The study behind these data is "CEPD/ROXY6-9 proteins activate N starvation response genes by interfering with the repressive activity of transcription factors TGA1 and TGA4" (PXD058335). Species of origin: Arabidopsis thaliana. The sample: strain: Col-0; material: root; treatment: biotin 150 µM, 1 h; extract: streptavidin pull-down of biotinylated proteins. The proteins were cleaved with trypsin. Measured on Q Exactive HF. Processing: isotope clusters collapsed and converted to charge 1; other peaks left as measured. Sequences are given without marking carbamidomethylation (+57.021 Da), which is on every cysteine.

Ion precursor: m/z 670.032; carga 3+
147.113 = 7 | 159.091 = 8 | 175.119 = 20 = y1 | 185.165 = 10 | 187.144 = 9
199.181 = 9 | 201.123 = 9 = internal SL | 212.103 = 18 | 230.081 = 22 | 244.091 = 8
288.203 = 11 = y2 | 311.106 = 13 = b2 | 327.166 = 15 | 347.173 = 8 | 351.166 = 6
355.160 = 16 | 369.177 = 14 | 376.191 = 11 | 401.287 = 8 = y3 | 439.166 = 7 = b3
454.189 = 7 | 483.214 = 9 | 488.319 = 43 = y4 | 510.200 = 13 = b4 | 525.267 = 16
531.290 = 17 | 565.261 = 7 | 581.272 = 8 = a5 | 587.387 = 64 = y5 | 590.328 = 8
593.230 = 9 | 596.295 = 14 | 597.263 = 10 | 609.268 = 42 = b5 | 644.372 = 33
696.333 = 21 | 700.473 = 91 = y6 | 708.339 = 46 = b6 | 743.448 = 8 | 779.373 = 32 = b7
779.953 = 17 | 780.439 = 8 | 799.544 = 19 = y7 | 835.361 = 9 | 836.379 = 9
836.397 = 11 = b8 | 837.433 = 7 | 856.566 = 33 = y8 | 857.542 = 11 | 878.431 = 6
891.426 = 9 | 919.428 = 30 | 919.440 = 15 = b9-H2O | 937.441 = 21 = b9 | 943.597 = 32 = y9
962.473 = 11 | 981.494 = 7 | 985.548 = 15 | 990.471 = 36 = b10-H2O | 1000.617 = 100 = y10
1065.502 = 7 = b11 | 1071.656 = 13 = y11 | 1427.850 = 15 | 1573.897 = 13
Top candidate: YM(ox)QAVVAGTAGSGVLVSLLR (99%)
Elemental formula: C88H150N24O27S | Calculated monoisotopic mass: 2007.0823 Da | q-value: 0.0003